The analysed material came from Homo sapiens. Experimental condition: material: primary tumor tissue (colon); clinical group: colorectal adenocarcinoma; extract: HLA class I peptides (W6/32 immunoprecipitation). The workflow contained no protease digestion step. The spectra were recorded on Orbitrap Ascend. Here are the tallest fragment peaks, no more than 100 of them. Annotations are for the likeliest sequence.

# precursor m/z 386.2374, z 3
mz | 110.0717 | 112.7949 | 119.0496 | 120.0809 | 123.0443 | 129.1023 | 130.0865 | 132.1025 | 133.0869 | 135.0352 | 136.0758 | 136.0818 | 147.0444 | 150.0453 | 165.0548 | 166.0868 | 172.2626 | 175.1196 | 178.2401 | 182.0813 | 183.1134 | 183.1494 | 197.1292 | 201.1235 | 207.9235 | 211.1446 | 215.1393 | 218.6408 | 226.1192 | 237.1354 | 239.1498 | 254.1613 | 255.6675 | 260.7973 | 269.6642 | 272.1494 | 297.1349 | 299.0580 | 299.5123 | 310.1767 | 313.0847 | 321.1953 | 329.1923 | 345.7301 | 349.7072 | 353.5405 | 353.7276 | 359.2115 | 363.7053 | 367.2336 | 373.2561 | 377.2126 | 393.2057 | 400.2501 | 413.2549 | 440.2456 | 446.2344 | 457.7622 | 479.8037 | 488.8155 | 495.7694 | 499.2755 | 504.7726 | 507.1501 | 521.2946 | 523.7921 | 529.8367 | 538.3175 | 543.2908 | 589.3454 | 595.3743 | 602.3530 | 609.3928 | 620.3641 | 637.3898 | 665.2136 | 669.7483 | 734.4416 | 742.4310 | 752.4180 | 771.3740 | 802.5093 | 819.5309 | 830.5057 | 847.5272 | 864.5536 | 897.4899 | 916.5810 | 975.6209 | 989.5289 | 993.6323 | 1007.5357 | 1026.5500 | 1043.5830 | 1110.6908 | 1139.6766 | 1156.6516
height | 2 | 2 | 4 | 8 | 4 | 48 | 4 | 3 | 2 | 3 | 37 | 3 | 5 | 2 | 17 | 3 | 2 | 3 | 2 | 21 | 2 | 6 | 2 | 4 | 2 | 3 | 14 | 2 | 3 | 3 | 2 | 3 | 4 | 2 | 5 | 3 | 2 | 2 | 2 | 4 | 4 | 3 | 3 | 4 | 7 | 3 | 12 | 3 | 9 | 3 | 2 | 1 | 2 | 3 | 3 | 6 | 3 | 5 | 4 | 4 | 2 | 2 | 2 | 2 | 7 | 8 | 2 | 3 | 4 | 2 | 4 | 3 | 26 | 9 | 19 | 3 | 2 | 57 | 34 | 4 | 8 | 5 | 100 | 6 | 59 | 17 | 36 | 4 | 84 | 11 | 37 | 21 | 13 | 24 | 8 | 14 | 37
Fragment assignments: 136.0758 is imm Y; 182.0813 is y1; 269.6642 is b4 2+; 310.1767 is y2; 359.2115 is b6-NH3 2+; 479.8037 is b8-NH3 2+; 521.2946 is b4-NH3; 538.3175 is b4; 602.3530 is y5-NH3; 609.3928 is a5; 620.3641 is b5-NH3; 637.3898 is b5; 734.4416 is b6; 819.5309 is a7; 830.5057 is b7-NH3; 847.5272 is b7; 975.6209 is b8
Top candidate: RRPQVPIKY [0.98]
Modified residues: none
Monoisotopic mass: 1155.6877 Da
Error: +2.3 ppm
Matched intensity: 44%
Protein match: Mitogen-activated protein kinase kinase kinase 20 (MAP3K20, Q9NYL2)
Residues: 616-624
Protein's organism: Homo sapiens
Precursor neutral mass: 1155.690 Da
Order not shown by the fragments: R1-Q4